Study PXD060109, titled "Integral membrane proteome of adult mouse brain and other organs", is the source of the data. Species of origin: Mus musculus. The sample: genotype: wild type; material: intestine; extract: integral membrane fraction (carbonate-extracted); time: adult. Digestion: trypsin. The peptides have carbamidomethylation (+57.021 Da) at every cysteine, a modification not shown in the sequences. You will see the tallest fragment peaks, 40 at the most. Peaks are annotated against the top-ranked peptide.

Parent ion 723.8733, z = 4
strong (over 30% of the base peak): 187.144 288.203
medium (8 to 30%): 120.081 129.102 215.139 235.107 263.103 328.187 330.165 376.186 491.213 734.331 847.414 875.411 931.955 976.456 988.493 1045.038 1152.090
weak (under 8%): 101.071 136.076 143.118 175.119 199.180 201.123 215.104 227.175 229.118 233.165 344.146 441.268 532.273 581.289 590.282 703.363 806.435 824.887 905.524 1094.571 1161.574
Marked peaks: 175.12 y1 +R | 288.20 y2 +I | 532.27 y4 +ED | 734.33 y6 +SD | 847.41 y7 +L | 976.46 y8 +E | 1161.57 y10 +GK | 581.29 y10(2+) | 824.89 y14(2+) | 875.41 y15(2+) +T | 931.96 y16(2+) +L | 988.49 y17(2+) +L | 1045.04 y18(2+) +L | 1094.57 y19(2+) +V | 1152.09 y20(2+) +D | 215.14 b2 +TL | 330.17 b3 +D | 187.14 a2 | 199.18 internal LL-CO | 201.12 internal LS | 215.10 internal DV | 227.18 internal LL | 229.12 internal LD | 235.11 internal DF-CO | 263.10 internal DF | 328.19 internal IDV | 376.19 internal LDF | 441.27 internal IDVL | 491.21 internal DFID | 120.08 imm F
Candidates:
- TLDFIDVLLLTKDEDGKELSDEDIR (confidence 99%)
PTMs: none; Theoretical neutral mass: 2891.4652 Da; Precursor mass error: -0.4 ppm; Share of listed intensity explained: 87%; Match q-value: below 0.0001; Source protein: Cytochrome P450, family 4, subfamily f, polypeptide 40 (Cyp4f40, G3UW81); Residues: 295-319; Protein's organism: Mus musculus; Neutral mass: 2891.464 Da; Residues the ladder does not order: T1-L2, F4-I5, K12-D15, G16-K17, S20-D21, E22-D23